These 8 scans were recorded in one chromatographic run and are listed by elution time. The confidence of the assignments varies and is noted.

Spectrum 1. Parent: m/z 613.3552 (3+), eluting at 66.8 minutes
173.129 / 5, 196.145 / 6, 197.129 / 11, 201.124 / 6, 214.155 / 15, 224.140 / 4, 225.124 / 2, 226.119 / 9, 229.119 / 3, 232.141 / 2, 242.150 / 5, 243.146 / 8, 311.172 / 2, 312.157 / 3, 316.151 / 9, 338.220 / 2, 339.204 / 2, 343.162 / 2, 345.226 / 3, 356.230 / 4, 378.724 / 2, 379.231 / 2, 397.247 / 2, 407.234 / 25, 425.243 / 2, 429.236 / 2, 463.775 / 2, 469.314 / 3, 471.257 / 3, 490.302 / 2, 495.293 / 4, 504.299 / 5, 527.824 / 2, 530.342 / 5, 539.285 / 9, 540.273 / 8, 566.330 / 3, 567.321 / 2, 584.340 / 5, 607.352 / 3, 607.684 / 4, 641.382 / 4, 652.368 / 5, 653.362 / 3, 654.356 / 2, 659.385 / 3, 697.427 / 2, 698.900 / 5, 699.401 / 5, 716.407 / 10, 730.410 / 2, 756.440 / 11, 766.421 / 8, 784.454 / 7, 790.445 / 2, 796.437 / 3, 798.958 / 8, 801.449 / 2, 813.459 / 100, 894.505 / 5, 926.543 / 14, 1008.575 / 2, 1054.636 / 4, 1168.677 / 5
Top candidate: QLSLDINKLPGEK[Carbamidomethyl]LGR
Conf.: 70%
Not ruled out: n/a
Measured neutral mass: 1837.044 Da
Matched peaks: y7 = 813.459; y7 2+ = 407.234; a2 = 214.155; y8 = 926.543; y6 = 716.407; b5-H2O = 539.285; internal SLD = 316.151; internal NK = 243.146; y14 2+ = 798.958; internal LS = 201.124; b9-H2O 2+ = 504.299; b2 = 242.150; y12 2+ isotope = 699.401; y12 2+ = 698.900; internal LS-CO = 173.129; b6-H2O = 652.368; y10 = 1168.677; y4 = 530.342; b8-H2O = 894.505; y9 = 1054.636; internal INK = 356.230; b2-H2O = 224.140; prec-NH3 3+ = 607.684; y11 2+ = 641.382; b3-NH3 = 312.157; y5 = 659.385; y7-NH3 = 796.437; y3 = 345.226; internal LD = 229.119; internal INKL = 469.314; prec-H2O 3+ = 607.352; internal DINK = 471.257; b9-NH3 = 1008.575; b3-H2O = 311.172; y8 2+ = 463.775; b2-NH3 = 225.124; internal LSLD = 429.236; internal DIN = 343.162; y14-NH3 2+ = 790.445; y2 = 232.141; b4-NH3 = 425.243; y9 2+ = 527.824

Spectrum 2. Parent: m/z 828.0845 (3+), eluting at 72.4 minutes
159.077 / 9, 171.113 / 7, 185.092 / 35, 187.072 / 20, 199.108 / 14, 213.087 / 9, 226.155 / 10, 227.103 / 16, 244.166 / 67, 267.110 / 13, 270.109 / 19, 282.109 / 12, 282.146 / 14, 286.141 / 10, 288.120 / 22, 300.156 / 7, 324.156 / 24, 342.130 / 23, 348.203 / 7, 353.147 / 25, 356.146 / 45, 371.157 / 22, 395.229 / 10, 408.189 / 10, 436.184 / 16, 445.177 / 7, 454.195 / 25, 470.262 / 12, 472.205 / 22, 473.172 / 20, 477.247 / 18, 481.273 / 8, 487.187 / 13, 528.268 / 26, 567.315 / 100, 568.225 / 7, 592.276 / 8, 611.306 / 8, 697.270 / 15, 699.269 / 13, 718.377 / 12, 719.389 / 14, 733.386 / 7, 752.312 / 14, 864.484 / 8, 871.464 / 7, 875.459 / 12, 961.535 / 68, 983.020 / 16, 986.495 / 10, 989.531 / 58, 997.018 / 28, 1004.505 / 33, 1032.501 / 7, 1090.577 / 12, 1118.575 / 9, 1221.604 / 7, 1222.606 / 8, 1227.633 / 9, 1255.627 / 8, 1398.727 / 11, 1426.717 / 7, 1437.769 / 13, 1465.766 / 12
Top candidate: ADTTTPT[Formyl]TIDPIHEPPSLPPEPK
Conf.: 40%
Not ruled out: ADTTTPTT[Formyl]IDPIHEPPSLPPEPK (confidence 40%)
These differ only in where the modification sits.
Measured neutral mass: 2481.232 Da
Matched peaks, assuming the first: y5 = 567.315; y9 = 961.535; y2 = 244.166; internal PS = 185.092; y18 2+ = 997.018; internal EPP = 324.156; b3 = 288.120; b4-H2O = 371.157; b5-H2O = 472.205; b2 = 187.072; b3-H2O = 270.109; internal PIHE = 477.247; internal PT[Formyl] = 227.103; internal TP = 199.108; internal PPS = 282.146; y13 2+ = 719.389; y13 = 1437.769; internal HE = 267.110; y10 = 1090.577; y16-NH3 2+ = 875.459; y4 = 470.262; y2-H2O = 226.155; internal PPSL = 395.229; a2 = 159.077; y11 = 1227.633; internal DP = 213.087; y9 2+ = 481.273; y8 = 864.484; internal TP-CO = 171.113; internal PIH = 348.203; internal TTP = 300.156

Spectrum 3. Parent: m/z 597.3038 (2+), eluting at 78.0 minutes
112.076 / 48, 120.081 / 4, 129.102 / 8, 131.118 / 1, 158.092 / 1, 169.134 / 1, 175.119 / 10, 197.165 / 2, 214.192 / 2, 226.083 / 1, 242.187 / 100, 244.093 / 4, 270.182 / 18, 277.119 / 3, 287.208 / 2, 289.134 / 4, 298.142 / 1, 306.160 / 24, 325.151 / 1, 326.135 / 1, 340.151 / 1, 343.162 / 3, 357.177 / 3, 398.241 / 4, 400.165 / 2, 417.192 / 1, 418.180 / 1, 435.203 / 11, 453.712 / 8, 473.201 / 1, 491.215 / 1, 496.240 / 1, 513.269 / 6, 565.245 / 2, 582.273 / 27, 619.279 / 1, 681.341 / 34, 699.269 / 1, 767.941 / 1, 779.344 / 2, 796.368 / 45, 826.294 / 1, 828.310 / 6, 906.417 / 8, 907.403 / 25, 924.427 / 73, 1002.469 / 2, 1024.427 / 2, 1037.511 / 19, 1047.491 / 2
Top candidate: K[Formyl]LQDVFEMR
Conf.: 75%
Not ruled out: [Formyl]-KLQDVFEMR (confidence 15%)
These differ only in where the modification sits.
Measured neutral mass: 1192.593 Da
Matched peaks, assuming the first: a2 = 242.187; y7 = 924.427; y6 = 796.368; y5 = 681.341; y4 = 582.273; y7-NH3 = 907.403; y2 = 306.160; y8 = 1037.511; b2 = 270.182; y3 = 435.203; y1 = 175.119; y7-H2O 2+ = 453.712; y7-H2O = 906.417; a1 = 129.102; b4 = 513.269; Imm-F = 120.081; y2-NH3 = 289.134; internal QD = 244.093; b3 = 398.241; internal FE = 277.119; internal QDV = 343.162; internal LQD = 357.177; b8-NH3 = 1002.469; y6-NH3 = 779.344; y4-NH3 = 565.245; y1-NH3 = 158.092; y3-H2O = 417.192; y3-NH3 = 418.180; b4-NH3 = 496.240; internal DVFE = 491.215

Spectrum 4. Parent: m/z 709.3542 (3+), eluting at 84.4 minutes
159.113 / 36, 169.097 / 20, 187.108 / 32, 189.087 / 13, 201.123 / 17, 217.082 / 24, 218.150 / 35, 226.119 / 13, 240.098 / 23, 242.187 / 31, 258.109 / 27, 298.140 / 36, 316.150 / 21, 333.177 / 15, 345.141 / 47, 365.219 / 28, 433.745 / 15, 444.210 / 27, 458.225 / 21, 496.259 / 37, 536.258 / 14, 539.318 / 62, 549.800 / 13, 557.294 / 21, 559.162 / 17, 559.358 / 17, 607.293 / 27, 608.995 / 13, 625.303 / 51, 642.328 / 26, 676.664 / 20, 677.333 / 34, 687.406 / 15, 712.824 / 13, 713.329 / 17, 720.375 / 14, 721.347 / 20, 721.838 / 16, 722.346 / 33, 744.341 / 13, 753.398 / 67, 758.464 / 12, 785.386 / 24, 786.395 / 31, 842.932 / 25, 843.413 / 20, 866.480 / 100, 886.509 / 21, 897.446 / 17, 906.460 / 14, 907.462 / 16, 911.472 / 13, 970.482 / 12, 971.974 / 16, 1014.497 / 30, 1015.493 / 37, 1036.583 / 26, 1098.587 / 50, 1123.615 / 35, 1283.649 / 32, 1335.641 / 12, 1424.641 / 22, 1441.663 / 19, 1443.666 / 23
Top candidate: VSEQLKC[Carbamidomethyl]C[Carbamidomethyl]S[Dehydrated]GILKEM[Oxidation]FAK
Conf.: 30%
Not ruled out: VSEQLKC[Carbamidomethyl]C[Carbamidomethyl]SGILKE[Dehydrated]M[Oxidation]FAK (confidence 10%)
These differ only in where the modification sits.
Measured neutral mass: 2125.041 Da
Matched peaks, assuming the first: internal SEQ = 345.141; a2 = 159.113; b3-H2O = 298.140; y2 = 218.150; b2 = 187.108; y3 = 365.219; b4 = 444.210; y13 2+ = 785.386; y12-NH3 = 1424.641; b5 = 557.294; b3 = 316.150; internal SEQL = 458.225; b2-H2O = 169.097; y12 2+ = 721.347; y12 = 1441.663; y15-NH3 2+ = 897.446; y12-NH3 2+ isotope = 713.329; y2-NH3 = 201.123; y12-NH3 2+ = 712.824; y16 2+ = 970.482

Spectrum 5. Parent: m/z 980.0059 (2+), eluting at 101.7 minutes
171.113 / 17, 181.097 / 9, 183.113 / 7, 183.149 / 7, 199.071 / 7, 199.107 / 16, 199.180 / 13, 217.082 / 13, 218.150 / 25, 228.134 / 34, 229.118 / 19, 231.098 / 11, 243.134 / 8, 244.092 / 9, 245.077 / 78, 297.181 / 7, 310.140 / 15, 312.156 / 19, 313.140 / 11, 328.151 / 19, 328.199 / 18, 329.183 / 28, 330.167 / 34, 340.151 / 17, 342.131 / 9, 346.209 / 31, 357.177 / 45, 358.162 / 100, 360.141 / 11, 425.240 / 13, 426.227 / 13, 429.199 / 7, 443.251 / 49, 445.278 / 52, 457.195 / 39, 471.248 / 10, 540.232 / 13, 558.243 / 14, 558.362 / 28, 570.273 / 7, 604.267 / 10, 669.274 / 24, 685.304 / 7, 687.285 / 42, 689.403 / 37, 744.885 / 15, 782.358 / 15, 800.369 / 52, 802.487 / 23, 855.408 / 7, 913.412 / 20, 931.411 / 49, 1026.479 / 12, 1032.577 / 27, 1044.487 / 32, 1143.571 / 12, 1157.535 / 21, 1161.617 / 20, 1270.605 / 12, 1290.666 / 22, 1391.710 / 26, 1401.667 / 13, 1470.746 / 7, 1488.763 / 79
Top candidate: IN[Deamidated]ELPTEETEIMIVQAK
Conf.: 95%
Not ruled out: n/a
Modifications: deamidation on N2
Share of listed intensity explained: 69%
Backbone bonds with an ion: 13 of 16
Measured neutral mass: 1957.997 Da
Order not fixed by the main ion series: I1-N2, T9-E10, A16-K17
Matched peaks: b3 = 358.162; y13 = 1488.763; internal N[Deamidated]E = 245.077; y4 = 445.278; a4 = 443.251; internal PTEETE = 687.285; internal PTEE = 457.195; y6 = 689.403; internal VQ = 228.134; a3 = 330.167; y3 = 346.209; y3-NH3 = 329.183; y5 = 558.362; y9 = 1032.577; y12 = 1391.710; y2 = 218.150; y7 = 802.487; y11 = 1290.666; y10 = 1161.617; b2 = 229.118; internal PTE = 328.151; y3-H2O = 328.199; b3-H2O = 340.151; internal PT-CO = 171.113; internal PT = 199.107; internal PTE-H2O = 310.140; y13 2+ = 744.885; internal PTEET = 558.243; internal N[Deamidated]E-CO = 217.082; b11 = 1270.605; internal TE = 231.098; internal TEE = 360.141; b4 = 471.248; internal TEE-H2O = 342.131; internal PT-H2O = 181.097; internal EL = 243.134; y13-H2O = 1470.746

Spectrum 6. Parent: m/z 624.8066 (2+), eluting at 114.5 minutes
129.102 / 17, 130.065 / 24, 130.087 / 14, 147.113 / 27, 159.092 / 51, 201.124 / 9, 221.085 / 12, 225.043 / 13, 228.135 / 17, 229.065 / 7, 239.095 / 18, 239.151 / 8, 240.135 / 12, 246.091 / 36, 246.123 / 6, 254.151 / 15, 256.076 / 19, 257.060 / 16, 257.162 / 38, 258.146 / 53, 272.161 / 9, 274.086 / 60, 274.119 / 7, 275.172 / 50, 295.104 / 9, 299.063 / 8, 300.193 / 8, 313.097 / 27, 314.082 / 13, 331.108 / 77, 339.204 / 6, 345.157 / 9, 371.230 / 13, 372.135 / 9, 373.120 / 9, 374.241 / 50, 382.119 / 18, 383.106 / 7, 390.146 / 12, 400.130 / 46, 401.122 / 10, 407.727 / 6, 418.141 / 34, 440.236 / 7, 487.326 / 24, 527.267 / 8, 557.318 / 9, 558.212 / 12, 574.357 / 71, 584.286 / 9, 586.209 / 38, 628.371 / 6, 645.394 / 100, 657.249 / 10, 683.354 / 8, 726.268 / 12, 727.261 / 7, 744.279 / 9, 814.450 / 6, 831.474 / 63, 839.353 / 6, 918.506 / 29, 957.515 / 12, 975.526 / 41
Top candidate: [Formyl]-NMGSWASLVQK
Conf.: 70%
Not ruled out: n/a
Measured neutral mass: 1247.599 Da
Matched peaks: y6 = 645.394; b3 = 331.108; y5 = 574.357; y7 = 831.474; b2 = 274.086; y2-NH3 = 258.146; Imm-W = 159.092; y2 = 275.172; y3 = 374.241; b4-H2O = 400.130; y9 = 975.526; y2-H2O = 257.162; b5-H2O = 586.209; a2 = 246.091; b4 = 418.141; y8 = 918.506; y1 = 147.113; b3-H2O = 313.097; y4 = 487.326; b2-H2O = 256.076; y1-H2O = 129.102; internal VQ = 228.135; b2-NH3 = 257.060; internal ASL-H2O = 254.151; y1-NH3 = 130.087; internal ASLV = 371.230; b3-NH3 = 314.082; a4 = 390.146; y9-H2O = 957.515; b6-H2O = 657.249; internal ASL = 272.161; b7-H2O = 744.279; internal SWA = 345.157; internal SL = 201.124; internal SLV = 300.193; internal SW = 274.119; internal SW-CO = 246.123; y6-NH3 = 628.371; y7-NH3 2+ = 407.727; y7-NH3 = 814.450

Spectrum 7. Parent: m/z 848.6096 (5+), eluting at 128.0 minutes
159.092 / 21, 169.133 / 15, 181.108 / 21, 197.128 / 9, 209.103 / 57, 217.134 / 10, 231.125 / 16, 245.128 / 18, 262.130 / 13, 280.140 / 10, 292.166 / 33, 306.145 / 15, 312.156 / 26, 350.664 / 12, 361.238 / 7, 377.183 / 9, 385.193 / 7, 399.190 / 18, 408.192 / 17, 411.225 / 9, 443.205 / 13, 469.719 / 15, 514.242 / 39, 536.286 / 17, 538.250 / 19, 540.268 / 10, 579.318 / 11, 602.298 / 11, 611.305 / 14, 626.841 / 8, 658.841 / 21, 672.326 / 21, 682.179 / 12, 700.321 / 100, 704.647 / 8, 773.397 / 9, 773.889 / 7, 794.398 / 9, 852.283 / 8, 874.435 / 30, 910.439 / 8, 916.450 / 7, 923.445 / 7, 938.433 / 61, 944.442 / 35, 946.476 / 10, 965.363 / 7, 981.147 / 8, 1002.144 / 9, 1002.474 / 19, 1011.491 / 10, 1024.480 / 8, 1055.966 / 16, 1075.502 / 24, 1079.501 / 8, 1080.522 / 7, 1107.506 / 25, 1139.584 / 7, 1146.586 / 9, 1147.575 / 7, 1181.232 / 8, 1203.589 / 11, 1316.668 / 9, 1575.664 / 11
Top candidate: HAAYAWPFYKPVDVEALGLHDYC[Trioxidation]DIIKHPM[Oxidation]DMSTIK
Conf.: 75%
Not ruled out: n/a
Measured neutral mass: 4238.012 Da
Matched peaks: b6 = 700.321; y8 = 938.433; b2 = 209.103; b5 = 514.242; b8 = 944.442; internal YK = 292.166; y8-CH4SO = 874.435; internal PVD = 312.156; b9 = 1107.506; y9 = 1075.502; Imm-W = 159.092; y11 2+ = 658.841; a2 = 181.108; a6 = 672.326; y9 2+ = 538.250; y26 3+ isotope = 1002.474; b7 2+ = 399.190; internal PF = 245.128; internal PFY = 408.192; internal PFYK = 536.286; y17 2+ = 1055.966; y8 2+ = 469.719; internal PV-CO = 169.133; internal AAY = 306.145; internal PVDVEA = 611.305; b4 = 443.205; b3-H2O = 262.130; b6 2+ = 350.664; y5 = 579.318; y10 2+ = 602.298; y10 = 1203.589; internal PF-CO = 217.134; y9-CH4SO = 1011.491; b3 = 280.140; internal PVDVE = 540.268; y11 = 1316.668; b21 3+ = 794.398; internal PV = 197.128; y26 3+ = 1002.144; internal AAYA = 377.183; internal PVDV = 411.225; y11-CH4SO 2+ = 626.841; b16 2+ = 923.445; a8 = 916.450; y10-CH4SO = 1139.584

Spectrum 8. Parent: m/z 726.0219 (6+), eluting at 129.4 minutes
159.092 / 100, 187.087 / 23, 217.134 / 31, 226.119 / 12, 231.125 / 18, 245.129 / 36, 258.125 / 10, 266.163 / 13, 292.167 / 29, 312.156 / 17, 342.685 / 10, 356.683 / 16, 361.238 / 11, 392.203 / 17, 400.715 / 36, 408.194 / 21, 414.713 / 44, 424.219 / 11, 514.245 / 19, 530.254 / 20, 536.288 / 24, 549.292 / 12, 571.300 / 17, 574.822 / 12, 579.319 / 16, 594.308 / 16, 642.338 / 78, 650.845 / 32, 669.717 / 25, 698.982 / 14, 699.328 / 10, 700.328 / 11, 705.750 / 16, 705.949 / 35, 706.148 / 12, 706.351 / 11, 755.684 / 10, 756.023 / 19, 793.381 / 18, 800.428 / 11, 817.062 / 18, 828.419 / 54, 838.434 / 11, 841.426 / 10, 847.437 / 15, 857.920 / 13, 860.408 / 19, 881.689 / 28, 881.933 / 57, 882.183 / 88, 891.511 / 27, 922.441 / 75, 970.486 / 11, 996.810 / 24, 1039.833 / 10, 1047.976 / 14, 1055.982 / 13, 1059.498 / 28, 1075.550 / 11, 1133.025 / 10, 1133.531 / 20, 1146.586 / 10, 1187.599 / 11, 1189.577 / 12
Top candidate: KHAAYAWPFYKPVDVEALGLHDYC[Trioxidation]DIIKHPMDMSTIK
Conf.: 35%
Not ruled out: n/a
Measured neutral mass: 4350.088 Da
Matched peaks: Imm-W = 159.092; b6 = 642.338; y8 = 922.441; b7 = 828.419; b7 2+ = 414.713; internal PF = 245.129; y11 2+ = 650.845; internal PF-CO = 217.134; internal YK = 292.167; y9 = 1059.498; internal PFYK = 536.288; y26 3+ = 996.810; internal PFY = 408.194; y9 2+ = 530.254; y19 2+ isotope = 1133.531; y19 3+ isotope = 756.023; y21 3+ = 817.062; y20 3+ = 793.381; b5 = 571.300; internal PVD = 312.156; y5 = 579.319; y10 2+ = 594.308; y17 3+ = 698.982; y17 2+ = 1047.976; b2 = 266.163; y20 2+ = 1189.577; y10 = 1187.599; a7 = 800.428; y19 3+ = 755.684; internal AW = 258.125; y19 2+ = 1133.025

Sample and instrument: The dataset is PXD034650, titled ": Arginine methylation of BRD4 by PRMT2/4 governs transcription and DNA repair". Material from Homo sapiens was analysed. Experimental condition: strain: HEK293T; material: Myc-BRD4 immunoprecipitate gel band; genotype: overexpression of Myc-BRD4. For digestion, trypsin was used. Instrument = Orbitrap Fusion Lumos; fragmentation = HCD.